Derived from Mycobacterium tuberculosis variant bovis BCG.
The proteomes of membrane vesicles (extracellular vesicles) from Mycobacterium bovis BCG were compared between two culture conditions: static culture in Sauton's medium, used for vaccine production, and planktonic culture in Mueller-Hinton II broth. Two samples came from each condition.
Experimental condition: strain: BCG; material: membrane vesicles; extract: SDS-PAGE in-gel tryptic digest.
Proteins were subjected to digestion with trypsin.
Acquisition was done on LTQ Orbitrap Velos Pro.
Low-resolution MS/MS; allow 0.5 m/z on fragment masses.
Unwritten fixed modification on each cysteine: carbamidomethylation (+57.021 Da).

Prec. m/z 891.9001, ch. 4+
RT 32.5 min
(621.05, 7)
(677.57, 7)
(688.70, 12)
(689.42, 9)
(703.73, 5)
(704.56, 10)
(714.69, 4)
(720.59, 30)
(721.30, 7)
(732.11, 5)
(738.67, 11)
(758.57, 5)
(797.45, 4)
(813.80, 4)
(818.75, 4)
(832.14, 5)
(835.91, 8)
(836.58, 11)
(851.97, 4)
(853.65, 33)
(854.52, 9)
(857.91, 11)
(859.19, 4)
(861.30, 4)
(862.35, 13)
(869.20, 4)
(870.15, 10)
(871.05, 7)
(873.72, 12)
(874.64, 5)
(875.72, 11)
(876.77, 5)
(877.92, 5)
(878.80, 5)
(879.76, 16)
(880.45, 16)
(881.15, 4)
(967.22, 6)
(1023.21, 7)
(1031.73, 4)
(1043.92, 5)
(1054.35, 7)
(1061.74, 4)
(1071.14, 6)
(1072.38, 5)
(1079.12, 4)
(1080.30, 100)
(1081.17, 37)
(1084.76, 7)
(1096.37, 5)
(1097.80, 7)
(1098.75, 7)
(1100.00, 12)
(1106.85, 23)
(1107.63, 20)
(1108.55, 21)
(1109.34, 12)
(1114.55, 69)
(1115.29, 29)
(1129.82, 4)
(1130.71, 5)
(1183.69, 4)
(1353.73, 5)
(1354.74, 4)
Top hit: SHCIAEVEKDAIPENLPPLTADFAEDKDVCK with an iron(III) ion in place of three protons (+52.911 Da); the site is not settled
Confidence in the match: 30%
Neutral mass: 3563.571 Da
Labelled peaks:
797.45	b7
853.65	y15++
873.72	b15++
880.45	y23+++
1054.35	b9
1106.85	y19++
1114.55	y29+++
1353.73	b12
1354.74	b12 isotope